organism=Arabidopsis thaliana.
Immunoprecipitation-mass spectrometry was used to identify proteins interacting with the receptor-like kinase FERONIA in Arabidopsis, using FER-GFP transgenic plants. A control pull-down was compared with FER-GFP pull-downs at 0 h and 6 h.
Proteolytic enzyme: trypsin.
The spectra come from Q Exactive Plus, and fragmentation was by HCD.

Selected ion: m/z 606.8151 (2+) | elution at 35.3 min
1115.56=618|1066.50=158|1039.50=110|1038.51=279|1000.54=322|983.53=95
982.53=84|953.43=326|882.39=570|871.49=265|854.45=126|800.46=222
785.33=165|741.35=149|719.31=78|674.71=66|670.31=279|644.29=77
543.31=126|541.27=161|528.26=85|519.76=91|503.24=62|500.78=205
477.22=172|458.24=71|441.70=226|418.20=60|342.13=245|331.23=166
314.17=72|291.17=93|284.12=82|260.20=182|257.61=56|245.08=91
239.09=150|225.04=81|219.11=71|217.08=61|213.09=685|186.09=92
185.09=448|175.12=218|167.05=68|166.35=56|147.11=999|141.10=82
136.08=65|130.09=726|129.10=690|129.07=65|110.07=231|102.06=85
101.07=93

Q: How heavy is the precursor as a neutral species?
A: Neutral mass: 1211.616 Da; formula: (m/z − 1.00728) × 2.

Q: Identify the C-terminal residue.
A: Lysine [K].

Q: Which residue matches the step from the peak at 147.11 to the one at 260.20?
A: A residue mass of 113.08, that of leucine or isoleucine (L/I), matches the observed gap of 113.09.

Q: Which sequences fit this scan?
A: PDEATRPDALK (99%)

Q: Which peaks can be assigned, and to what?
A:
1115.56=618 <unassigned>|1066.50=158 <unassigned>|1039.50=110 <unassigned>|1038.51=279 <unassigned>|1000.54=322 <y9>|983.53=95 <unassigned>
982.53=84 <y9-18>|953.43=326 <b9>|882.39=570 <b8>|871.49=265 <unassigned>|854.45=126 <unassigned>|800.46=222 <y7>
785.33=165 <unassigned>|741.35=149 <unassigned>|719.31=78 <unassigned>|674.71=66 <unassigned>|670.31=279 <b6>|644.29=77 <unassigned>
543.31=126 <y5>|541.27=161 <unassigned>|528.26=85 <unassigned>|519.76=91 <unassigned>|503.24=62 <unassigned>|500.78=205 <y9^2+>
477.22=172 <b9^2+>|458.24=71 <internal-EATR>|441.70=226 <b8^2+>|418.20=60 <unassigned>|342.13=245 <b3>|331.23=166 <y3>
314.17=72 <unassigned>|291.17=93 <unassigned>|284.12=82 <internal-PDA>|260.20=182 <y2>|257.61=56 <unassigned>|245.08=91 <internal-DE>
239.09=150 <unassigned>|225.04=81 <unassigned>|219.11=71 <unassigned>|217.08=61 <internal-DE-28>|213.09=685 <b2>|186.09=92 <unassigned>
185.09=448 <a2>|175.12=218 <unassigned>|167.05=68 <unassigned>|166.35=56 <unassigned>|147.11=999 <y1>|141.10=82 <unassigned>
136.08=65 <unassigned>|130.09=726 <y1-17>|129.10=690 <y1-18>|129.07=65 <unassigned>|110.07=231 <unassigned>|102.06=85 <immonium E>
101.07=93 <unassigned>

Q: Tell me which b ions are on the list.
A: b2, b3, b6, b8 and b9.

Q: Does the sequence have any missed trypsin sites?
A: Missed sites: 0.